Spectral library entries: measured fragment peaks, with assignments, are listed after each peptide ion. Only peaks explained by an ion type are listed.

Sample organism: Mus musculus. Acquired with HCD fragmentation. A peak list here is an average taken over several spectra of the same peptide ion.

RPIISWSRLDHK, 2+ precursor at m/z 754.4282
(676.381, 100%) [y11^2+] (1028.535, 66%) [y8] (1141.619, 51%) [y9] (129.102, 35%) [y1-18] (324.227, 35%) [int(PII)]
(571.313, 20%) [y9^2+] (941.504, 18%) [y7] (147.112, 18%) [y1] (1254.703, 15%) [y10] (110.071, 12%) [immonium H]
(627.854, 10%) [y10^2+] (667.375, 10%) [y11-18^2+] (130.086, 9%) [y1-17] (411.260, 8%) [int(PIIS)] (1351.761, 8%) [y11]
(159.091, 6%) [immonium W]
ID confidence: 0.95

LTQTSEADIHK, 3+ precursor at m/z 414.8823
(284.172, 100%) [y2] (230.113, 47%) [int(TQ)] (583.320, 36%) [y5] (187.144, 36%) [a2] (266.161, 34%) [y2-18]
(900.442, 30%) [y8] (397.256, 27%) [y3] (799.395, 26%) [y7] (512.283, 25%) [y4] (147.113, 20%) [y1]
(212.103, 19%) [int(TQ-18)] (712.363, 19%) [y6] (251.150, 18%) [int(IH)] (202.119, 15%) [int(TQ-28)] (215.139, 14%) [b2]
(189.087, 14%) [int(TS)] (217.082, 13%) [int(SE)] (694.352, 11%) [y6-18] (403.146, 11%) [int(SEAD)] (366.177, 10%) [int(DIH)]
(161.092, 8%) [int(TS-28)] (505.749, 8%) [y9-18^2+] (437.215, 8%) [int(ADIH)] (197.128, 8%) [b2-18] (325.187, 8%) [b3-18]
(199.071, 7%) [int(SE-18)] (781.385, 7%) [y7-18] (882.433, 6%) [y8-18] (171.076, 6%) [int(TS-18)] (316.113, 6%) [int(EAD)]
(400.199, 6%) [y7^2+] (331.161, 5%) [int(TQT)] (313.151, 5%) [int(TQT-18)] (347.680, 5%) [y6-18^2+] (223.156, 5%) [int(IH-28)]
(495.256, 4%) [y4-17] (1011.471, 4%) [y9-17]
ID confidence: 0.99